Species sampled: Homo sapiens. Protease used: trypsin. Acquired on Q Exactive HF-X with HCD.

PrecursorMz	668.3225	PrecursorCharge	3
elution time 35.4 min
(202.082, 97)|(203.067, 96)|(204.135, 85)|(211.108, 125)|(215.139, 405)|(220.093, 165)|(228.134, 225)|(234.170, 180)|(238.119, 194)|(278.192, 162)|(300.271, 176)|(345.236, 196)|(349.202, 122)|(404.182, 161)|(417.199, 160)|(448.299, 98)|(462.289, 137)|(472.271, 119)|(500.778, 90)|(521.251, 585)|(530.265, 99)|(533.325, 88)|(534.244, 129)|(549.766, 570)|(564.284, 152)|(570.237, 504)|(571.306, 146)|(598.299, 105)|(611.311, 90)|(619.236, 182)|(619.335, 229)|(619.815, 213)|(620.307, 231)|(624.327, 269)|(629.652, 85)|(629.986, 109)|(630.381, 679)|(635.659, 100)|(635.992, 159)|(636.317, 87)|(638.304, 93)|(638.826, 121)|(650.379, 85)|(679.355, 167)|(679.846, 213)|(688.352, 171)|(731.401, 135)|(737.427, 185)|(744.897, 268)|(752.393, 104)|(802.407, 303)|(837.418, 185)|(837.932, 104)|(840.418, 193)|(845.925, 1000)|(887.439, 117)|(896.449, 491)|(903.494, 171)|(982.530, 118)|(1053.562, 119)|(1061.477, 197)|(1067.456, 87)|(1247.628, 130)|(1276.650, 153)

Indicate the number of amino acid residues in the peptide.
The peptide has 18 residues.

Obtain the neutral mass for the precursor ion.
2001.946 Da, obtained as 3 × (m/z − 1.00728).

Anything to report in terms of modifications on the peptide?
Yes, it has phosphorylation on S16 and a SILAC label on K18.

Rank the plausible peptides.
LTSDIQGHASHQPAIS[+79.9663]EK[+4.0251] (99%)

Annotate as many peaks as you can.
{"b_2": 215.139, "y_3-H3PO4": 349.202, "b_4": 417.199, "y_4-H3PO4": 462.289, "y_5-H3PO4": 533.325, "y_12-H3PO4²⁺": 624.327, "y_6-H3PO4": 630.381, "prec-H3PO4³⁺": 635.659, "prec-H3PO4³⁺ 13C": 635.992, "b_12²⁺": 638.304, "y_13-H3PO4²⁺": 688.352, "y_14-H3PO4²⁺": 744.897, "y_15-H3PO4²⁺": 802.407, "y_16-H3PO4²⁺": 845.925, "y_17-H3PO4²⁺": 896.449, "y_9-H3PO4": 982.530, "y_10-H3PO4": 1053.562, "y_12-H3PO4": 1247.628}

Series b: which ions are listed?
b2, b4 and b12.

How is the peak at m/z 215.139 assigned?
You are looking at b_2 at m/z 215.139, which corresponds to the first 2 residues (LT), charge 1+.

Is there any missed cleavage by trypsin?
No.